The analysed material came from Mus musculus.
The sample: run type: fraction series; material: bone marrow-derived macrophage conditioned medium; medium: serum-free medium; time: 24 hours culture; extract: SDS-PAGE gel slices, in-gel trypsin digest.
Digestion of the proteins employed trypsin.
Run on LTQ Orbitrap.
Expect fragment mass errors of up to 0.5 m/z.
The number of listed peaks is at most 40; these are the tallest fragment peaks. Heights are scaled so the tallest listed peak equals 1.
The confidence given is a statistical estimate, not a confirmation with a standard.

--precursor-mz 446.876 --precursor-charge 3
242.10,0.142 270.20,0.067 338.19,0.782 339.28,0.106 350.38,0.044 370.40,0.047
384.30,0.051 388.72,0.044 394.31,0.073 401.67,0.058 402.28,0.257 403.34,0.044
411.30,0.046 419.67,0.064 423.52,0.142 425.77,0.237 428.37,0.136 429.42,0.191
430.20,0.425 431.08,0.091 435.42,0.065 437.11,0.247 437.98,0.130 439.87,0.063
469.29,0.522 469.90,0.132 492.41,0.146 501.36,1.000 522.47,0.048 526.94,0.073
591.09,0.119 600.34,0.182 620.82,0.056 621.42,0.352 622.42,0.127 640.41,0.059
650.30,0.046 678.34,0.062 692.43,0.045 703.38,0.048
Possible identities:
- ASKDTHVM[Oxidation]DYR (high, 99%)
Modifications: oxidation on M8
Elemental formula: C55H87N17O20S
Explained intensity: 54%
Bonds covered: 7 of 10
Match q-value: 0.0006
Order taken from the database: T5-H6, M8-D9, Y10-R11
Ions assigned:
* 501.36 = b9(2+)
* 338.19 = y2
* 469.29 = y7(2+)
* 402.28 = b4
* 600.34 = y4
* 492.41 = b9-H2O(2+)
* 423.52 = y10(3+)
* 591.09 = y9(2+)
* 526.94 = y8(2+)
* 270.20 = b3-NH3
* 640.41 = b6
* 384.30 = b4-H2O
* 370.40 = b7(2+)
* 350.38 = y5(2+)
* 403.34 = b4 iso1